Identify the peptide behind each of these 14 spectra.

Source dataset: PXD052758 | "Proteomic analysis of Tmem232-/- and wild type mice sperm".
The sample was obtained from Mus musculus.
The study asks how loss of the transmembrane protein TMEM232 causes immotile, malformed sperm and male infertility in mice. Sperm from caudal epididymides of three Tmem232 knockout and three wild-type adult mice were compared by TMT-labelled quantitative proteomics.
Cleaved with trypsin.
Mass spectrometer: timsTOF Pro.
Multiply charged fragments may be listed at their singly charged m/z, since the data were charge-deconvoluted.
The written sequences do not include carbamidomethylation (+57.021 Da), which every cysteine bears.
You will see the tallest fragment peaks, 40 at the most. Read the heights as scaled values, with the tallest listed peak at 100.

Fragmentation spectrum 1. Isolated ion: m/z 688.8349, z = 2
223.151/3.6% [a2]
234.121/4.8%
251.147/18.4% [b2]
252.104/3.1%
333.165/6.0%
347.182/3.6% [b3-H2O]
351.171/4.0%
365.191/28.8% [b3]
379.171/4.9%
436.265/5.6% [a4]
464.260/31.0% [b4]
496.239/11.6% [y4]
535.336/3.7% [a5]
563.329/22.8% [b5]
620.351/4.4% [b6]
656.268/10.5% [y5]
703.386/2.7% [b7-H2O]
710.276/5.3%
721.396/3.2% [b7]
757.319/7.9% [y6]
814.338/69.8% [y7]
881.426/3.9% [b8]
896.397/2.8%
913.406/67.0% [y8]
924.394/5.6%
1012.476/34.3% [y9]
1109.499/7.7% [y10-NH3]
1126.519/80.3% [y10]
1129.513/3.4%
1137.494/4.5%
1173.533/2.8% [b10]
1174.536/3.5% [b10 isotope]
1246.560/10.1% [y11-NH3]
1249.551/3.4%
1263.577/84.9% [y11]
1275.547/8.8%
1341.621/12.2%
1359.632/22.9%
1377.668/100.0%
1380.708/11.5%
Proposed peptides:
#1 LHNVVGTCYEGK | high, 99%
Cleavages seen: 9 of 11
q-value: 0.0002
Species: Mus musculus
Order not fixed by the main ion series: Y9-E10, G11-K12

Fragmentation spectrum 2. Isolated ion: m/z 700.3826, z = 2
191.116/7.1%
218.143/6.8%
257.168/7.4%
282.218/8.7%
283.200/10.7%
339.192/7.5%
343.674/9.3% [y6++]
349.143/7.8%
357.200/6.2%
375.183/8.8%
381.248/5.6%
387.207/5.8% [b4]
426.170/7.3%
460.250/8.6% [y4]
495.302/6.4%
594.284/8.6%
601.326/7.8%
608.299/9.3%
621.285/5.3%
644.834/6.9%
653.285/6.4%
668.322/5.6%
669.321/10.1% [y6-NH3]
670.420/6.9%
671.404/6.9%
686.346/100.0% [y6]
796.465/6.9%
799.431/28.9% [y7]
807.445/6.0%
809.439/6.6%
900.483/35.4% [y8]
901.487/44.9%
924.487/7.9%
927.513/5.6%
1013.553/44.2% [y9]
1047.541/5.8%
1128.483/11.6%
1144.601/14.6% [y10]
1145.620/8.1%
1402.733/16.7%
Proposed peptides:
#1 LAAMLTLPEDVAR | high, 99%
Cleavages seen: 6 of 12
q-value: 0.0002
Species: Mus musculus
Order not fixed by the main ion series: L1-A3, P8-E9, D10-R13

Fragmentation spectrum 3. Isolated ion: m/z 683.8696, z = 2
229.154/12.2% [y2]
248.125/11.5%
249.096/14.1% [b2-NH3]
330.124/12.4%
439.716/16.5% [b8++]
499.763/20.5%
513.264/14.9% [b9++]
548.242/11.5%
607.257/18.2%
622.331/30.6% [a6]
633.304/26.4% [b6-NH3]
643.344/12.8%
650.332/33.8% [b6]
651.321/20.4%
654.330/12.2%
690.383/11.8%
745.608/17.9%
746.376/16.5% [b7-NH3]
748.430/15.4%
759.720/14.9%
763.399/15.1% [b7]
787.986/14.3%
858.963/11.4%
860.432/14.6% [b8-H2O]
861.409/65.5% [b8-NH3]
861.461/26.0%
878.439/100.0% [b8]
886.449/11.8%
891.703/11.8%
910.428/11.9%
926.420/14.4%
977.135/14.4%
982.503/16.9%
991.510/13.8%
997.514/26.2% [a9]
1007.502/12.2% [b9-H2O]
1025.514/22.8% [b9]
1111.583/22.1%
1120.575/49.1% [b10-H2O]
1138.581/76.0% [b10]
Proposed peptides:
#1 QHLDGVLDFLPL | fairly high, 90%
Cleavages seen: 5 of 11
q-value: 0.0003
Species: Mus musculus
Order not fixed by the main ion series: Q1-V6, P11-L12

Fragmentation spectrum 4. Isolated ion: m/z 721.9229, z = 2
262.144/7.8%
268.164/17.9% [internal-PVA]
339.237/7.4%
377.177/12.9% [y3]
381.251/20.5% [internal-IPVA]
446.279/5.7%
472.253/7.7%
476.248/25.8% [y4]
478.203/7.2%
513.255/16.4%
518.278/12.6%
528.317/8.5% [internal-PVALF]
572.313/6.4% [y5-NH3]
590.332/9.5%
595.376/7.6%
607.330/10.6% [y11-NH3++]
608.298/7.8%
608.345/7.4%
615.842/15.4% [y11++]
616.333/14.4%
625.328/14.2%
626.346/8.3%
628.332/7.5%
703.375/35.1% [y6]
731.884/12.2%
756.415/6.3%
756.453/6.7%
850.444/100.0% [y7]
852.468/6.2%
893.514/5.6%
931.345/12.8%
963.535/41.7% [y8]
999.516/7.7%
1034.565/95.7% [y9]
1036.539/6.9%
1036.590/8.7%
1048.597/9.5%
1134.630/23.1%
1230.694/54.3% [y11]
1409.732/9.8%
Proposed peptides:
#1 VIPVALFNIVDSR | high, 99%
Cleavages seen: 7 of 12
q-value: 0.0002
Species: Mus musculus
Order not fixed by the main ion series: V1-I2, P3-V4, N8-I9, D11-R13

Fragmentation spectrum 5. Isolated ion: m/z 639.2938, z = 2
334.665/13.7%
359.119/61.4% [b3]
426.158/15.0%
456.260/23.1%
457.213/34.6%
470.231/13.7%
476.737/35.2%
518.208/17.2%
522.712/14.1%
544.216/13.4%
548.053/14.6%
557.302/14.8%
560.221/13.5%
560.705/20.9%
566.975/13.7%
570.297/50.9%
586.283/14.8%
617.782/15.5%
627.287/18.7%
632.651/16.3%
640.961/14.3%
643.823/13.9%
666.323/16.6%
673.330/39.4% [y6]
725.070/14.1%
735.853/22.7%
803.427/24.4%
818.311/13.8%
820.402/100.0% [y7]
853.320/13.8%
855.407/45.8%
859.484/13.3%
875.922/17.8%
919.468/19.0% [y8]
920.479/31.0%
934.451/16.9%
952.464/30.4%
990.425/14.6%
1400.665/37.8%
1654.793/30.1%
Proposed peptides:
#1 DDQVFSMNPPK | fairly high, 90%
Cleavages seen: 3 of 10
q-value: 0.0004
Species: Mus musculus
Order not fixed by the main ion series: D1-Q3, S6-K11

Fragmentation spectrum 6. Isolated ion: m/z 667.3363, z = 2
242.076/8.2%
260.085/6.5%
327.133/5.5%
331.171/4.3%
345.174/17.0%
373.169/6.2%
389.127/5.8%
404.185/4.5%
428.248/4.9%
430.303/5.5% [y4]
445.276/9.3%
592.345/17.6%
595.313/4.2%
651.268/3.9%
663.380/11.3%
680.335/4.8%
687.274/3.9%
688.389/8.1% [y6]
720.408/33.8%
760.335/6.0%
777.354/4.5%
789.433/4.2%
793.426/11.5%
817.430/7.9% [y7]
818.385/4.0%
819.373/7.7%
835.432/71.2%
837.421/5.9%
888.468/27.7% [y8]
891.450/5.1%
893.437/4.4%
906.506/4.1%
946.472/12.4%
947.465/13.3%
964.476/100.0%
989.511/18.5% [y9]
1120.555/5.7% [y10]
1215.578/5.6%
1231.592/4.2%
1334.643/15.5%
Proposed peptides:
#1 VNMTAEEEGLLK | fairly high, 90%
Cleavages seen: 6 of 11
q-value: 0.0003
Species: Mus musculus
Order not fixed by the main ion series: V1-N2, G9-K12

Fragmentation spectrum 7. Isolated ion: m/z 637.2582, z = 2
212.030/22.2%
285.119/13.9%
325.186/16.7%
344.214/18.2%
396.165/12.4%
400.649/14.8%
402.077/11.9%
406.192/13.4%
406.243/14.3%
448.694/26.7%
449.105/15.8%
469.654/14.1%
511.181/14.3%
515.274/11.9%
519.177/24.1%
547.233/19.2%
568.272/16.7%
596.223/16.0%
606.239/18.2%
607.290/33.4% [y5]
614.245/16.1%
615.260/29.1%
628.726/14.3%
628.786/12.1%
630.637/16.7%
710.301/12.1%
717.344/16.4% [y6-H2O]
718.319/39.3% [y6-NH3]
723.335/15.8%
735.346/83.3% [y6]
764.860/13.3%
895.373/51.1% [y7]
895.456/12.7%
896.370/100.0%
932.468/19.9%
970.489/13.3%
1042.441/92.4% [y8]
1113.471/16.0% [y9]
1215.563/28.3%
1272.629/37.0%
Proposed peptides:
#1 CAFCQTAMER | high, 99%
Cleavages seen: 5 of 9
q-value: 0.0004
Species: Mus musculus
Order not fixed by the main ion series: T6-R10

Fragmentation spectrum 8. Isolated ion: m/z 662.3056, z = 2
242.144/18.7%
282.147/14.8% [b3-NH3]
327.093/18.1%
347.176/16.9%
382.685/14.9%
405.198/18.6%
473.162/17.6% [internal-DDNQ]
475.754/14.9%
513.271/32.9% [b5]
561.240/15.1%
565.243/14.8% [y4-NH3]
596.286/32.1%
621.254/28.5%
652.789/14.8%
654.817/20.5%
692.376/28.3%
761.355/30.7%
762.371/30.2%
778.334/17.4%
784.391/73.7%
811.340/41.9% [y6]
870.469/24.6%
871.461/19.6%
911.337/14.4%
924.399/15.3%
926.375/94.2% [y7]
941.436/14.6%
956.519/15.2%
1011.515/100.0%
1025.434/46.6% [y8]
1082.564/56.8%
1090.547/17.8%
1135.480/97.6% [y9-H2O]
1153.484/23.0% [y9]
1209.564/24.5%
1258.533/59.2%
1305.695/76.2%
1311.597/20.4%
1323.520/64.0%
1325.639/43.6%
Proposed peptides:
#1 AVQVDDNQFCK | fairly high, 90%
Cleavages seen: 4 of 10
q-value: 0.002
Species: Mus musculus
Order not fixed by the main ion series: A1-V2, D6-K11

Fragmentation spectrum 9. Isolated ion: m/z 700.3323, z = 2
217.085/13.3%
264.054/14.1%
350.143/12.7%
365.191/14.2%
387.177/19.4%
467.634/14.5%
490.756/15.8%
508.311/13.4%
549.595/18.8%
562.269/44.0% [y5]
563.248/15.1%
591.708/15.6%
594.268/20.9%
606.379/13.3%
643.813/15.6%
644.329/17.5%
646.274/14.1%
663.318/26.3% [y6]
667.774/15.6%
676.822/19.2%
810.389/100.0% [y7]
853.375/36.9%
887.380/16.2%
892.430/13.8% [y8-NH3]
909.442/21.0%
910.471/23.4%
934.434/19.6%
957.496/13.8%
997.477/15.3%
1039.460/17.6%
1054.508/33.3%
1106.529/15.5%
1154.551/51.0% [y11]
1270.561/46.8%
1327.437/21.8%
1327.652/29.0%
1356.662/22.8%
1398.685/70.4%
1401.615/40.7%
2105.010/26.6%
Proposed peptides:
#1 SSATGSVFTGCAVR | fairly high, 90%
Cleavages seen: 4 of 13
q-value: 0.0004
Species: Mus musculus
Order not fixed by the main ion series: S1-A3, T4-V7, G10-R14

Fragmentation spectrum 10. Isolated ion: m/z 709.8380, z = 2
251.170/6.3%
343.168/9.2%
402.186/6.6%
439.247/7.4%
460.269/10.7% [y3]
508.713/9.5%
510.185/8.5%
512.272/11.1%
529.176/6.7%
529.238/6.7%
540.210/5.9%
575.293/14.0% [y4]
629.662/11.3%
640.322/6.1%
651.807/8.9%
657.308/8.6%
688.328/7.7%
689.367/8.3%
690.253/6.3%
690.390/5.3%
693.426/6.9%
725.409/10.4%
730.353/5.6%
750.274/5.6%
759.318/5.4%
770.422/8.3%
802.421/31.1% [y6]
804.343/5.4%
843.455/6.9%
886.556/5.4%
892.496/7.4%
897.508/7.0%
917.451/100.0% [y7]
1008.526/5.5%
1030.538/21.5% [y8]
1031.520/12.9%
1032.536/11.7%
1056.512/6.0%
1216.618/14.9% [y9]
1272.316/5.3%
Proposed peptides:
#1 DSWLDNIDWVR | high, 99%
Cleavages seen: 6 of 10
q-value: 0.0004
Species: Mus musculus
Order not fixed by the main ion series: D1-S2, N6-I7, W9-R11

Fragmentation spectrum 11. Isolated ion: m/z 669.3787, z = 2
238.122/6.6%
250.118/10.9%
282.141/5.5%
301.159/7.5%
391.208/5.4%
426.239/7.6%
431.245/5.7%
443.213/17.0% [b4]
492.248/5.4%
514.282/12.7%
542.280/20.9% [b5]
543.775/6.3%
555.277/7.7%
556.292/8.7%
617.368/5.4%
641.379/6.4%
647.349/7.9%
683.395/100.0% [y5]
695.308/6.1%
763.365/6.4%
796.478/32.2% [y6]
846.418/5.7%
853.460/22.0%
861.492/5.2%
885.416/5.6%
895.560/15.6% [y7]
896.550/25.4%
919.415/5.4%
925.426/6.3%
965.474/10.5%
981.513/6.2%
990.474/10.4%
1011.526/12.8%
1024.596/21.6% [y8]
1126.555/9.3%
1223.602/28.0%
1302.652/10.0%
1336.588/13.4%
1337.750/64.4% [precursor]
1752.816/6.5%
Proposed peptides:
#1 AEIEVLPKPWR | fairly high, 90%
Cleavages seen: 4 of 10
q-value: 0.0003
Species: Mus musculus
Order not fixed by the main ion series: A1-I3, P7-R11

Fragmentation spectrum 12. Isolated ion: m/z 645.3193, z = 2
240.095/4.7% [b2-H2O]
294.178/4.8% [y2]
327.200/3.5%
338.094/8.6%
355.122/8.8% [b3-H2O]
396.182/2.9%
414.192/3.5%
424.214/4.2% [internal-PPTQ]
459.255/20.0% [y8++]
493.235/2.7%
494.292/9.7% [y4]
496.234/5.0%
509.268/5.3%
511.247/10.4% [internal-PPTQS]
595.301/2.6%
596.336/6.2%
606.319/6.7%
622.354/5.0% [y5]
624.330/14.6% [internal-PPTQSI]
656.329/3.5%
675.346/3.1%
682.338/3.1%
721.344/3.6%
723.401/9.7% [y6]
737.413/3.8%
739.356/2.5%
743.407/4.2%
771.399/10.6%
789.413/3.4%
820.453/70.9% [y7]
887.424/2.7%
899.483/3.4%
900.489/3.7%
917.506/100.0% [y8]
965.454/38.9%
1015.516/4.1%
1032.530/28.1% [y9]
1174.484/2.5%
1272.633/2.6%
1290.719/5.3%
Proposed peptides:
#1 EQDPPTQSIFK | high, 99%
Cleavages seen: 7 of 10
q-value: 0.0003
Species: Mus musculus
Order not fixed by the main ion series: E1-Q2, S8-I9, F10-K11

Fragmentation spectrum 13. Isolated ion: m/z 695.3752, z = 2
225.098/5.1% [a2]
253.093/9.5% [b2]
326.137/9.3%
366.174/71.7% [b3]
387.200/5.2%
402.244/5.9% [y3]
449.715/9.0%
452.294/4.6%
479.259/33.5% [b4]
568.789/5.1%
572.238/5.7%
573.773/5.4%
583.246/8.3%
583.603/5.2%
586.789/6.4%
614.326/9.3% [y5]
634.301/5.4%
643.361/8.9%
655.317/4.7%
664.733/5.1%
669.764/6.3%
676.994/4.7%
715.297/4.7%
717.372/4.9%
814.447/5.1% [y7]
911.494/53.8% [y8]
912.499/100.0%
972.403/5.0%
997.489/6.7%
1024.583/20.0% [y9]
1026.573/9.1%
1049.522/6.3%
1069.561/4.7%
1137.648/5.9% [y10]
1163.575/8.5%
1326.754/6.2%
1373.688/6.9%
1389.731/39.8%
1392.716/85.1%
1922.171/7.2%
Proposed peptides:
#1 DHLLPVTPDNIR | high, 99%
Cleavages seen: 6 of 11
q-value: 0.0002
Species: Mus musculus
Order not fixed by the main ion series: D1-H2, V6-T7, P8-D9, N10-R12

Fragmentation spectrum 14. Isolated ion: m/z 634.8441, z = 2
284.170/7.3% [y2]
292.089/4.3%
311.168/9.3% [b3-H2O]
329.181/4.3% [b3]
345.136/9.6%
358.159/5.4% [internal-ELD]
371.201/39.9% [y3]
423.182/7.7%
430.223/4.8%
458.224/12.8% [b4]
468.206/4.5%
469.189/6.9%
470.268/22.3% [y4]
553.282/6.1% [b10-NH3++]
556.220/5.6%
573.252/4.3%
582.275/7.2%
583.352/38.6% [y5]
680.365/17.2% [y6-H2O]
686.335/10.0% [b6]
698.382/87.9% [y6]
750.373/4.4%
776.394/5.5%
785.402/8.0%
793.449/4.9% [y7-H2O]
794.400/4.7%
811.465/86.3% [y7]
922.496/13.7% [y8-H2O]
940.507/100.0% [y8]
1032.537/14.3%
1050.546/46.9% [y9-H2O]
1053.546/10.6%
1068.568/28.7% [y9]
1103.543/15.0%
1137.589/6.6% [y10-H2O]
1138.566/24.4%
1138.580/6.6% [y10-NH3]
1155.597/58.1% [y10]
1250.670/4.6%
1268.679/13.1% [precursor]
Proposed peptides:
#1 LSQELDLVSHK | high, 99%
Cleavages seen: 9 of 10
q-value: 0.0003
Species: Mus musculus
Order not fixed by the main ion series: H10-K11